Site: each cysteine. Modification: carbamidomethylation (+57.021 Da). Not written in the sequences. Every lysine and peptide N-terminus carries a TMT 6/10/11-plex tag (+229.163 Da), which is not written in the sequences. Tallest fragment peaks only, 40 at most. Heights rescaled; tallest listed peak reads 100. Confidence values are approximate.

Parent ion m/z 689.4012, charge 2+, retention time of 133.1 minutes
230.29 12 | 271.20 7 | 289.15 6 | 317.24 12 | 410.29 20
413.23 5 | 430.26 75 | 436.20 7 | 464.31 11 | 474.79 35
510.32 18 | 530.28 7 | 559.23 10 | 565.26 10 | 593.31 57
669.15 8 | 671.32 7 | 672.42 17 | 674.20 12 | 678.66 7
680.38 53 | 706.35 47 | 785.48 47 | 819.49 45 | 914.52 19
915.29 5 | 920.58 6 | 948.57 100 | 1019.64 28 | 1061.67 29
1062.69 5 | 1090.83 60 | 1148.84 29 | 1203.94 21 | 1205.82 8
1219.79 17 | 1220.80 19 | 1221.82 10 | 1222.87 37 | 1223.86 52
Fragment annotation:
a1 289.15
b1 317.24
y4-17 413.23
y4 430.26
a2 436.20
b2 464.31
y5 559.23
a3 565.26
b3 593.31
y6 672.42
prec-18^2+ 680.38
b4 706.35
y7 785.48
b5 819.49
y8 914.52
a6 920.58
b6 948.57
b7 1019.64
y9 1061.67
Peptide matches:
#1 SFELLEAALR (99%)
Molecular formula: C60[13C]4H105N14[15N]O18
Theoretical neutral mass: 1376.7867 Da
Mass error: +0.9 ppm
Matched intensity: 60%
Cleavages seen: 7 of 9
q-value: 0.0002
Protein match: 3'-5' exonuclease domain-containing protein (PAPYR_2681, A0ABQ8UNW7)
Organism: Paratrimastix pyriformis

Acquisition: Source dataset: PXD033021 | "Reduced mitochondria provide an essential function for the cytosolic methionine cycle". Sample source (organism): Paratrimastix pyriformis. Sample details: material: cells; tmt channels: differential centrifugation subcellular fractions (LOPIT). For digestion, trypsin was used. Note that the data were acquired on Orbitrap Fusion with CID fragmentation. Fragment tolerance: 0.5 m/z.